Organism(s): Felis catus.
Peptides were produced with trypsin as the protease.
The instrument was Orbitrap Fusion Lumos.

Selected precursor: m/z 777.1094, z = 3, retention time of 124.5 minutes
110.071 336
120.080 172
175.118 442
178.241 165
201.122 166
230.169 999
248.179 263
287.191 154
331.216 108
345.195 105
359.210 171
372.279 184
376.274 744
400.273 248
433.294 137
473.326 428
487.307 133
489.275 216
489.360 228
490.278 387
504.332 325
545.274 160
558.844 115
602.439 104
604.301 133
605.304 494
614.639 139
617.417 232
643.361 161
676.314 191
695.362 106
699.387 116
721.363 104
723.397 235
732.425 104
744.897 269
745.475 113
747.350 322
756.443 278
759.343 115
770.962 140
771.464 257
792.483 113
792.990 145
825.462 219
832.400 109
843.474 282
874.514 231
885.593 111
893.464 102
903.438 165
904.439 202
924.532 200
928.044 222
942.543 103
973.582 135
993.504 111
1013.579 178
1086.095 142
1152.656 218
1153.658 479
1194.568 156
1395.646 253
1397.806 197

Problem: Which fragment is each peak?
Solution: 376.274 [y1]; 504.332 [y2]; 617.417 [y3]; 745.475 [y4]; 874.514 [y5]; 973.582 [y6]; 359.210 [b1]; 643.361 [b4]; 756.443 [b5]; 843.474 [b6]; 942.543 [b7]; 1013.579 [b8]; 825.462 [b6-H2O]; 924.532 [b7-H2O]; 331.216 [a1]; 230.169 [cleaved tag]

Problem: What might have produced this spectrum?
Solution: [TMT6plex]-EINGISVANQTVEQLQK[TMT6plex] (prob. 99%)

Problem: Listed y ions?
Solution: y1, y2, y3, y4, y5 and y6.

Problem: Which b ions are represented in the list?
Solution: b1, b4, b5, b6, b7 and b8.

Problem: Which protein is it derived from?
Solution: Calcium/calmodulin dependent serine protein kinase (CASK, A0ABI7VTE8), residues 538 to 554.

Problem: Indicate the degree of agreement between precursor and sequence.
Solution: The expected m/z is 777.1091, making the error +0.4 ppm.